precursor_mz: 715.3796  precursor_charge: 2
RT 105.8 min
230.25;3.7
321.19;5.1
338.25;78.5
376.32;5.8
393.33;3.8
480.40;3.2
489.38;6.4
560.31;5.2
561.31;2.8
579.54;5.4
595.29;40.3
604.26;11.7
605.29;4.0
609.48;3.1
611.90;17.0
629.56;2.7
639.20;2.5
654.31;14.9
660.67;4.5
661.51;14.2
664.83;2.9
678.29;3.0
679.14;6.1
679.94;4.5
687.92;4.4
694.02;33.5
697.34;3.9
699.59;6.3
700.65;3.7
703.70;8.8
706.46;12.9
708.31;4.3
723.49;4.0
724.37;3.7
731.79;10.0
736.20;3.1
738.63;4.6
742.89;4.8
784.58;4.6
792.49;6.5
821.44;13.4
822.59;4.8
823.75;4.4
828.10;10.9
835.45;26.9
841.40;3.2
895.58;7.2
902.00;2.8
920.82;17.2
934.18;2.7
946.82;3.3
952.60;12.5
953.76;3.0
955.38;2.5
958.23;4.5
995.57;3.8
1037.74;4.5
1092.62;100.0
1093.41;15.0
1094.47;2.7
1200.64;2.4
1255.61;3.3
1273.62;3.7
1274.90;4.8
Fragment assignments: 321.19 is y2-NH3+; 338.25 is y2+; 393.33 is b1+; 480.40 is b2+; 595.29 is b3+; 706.46 is parent-H2O++; 708.31 is b4+; 821.44 is b5+; 822.59 is b5+ isotope; 835.45 is y7+; 1092.62 is b8+; 1255.61 is b9+
Proposed peptide: [TMT6plex]-YSDLLVGDYR (secure)
Molecular formula: C62[13C]4H101N14[15N]O20
Calculated mass: 1428.7452 Da
Precursor mass error: -0.4 ppm
Explained intensity: 47%
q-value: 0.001
Protein match: Multisubstrate pseudouridine synthase 7 (PAPYR_1242, A0ABQ8USG0)
Species: Paratrimastix pyriformis
Stretches of unproven order: V6-D8

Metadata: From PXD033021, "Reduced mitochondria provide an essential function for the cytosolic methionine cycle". The sample material stems from Paratrimastix pyriformis. Sample conditions: material: cells; tmt channels: differential centrifugation subcellular fractions (LOPIT). Peptides were generated by digestion with trypsin. Peptides were fragmented with CID and the spectra were recorded on Orbitrap Fusion. The fragment scans are low resolution (about ±0.5 m/z).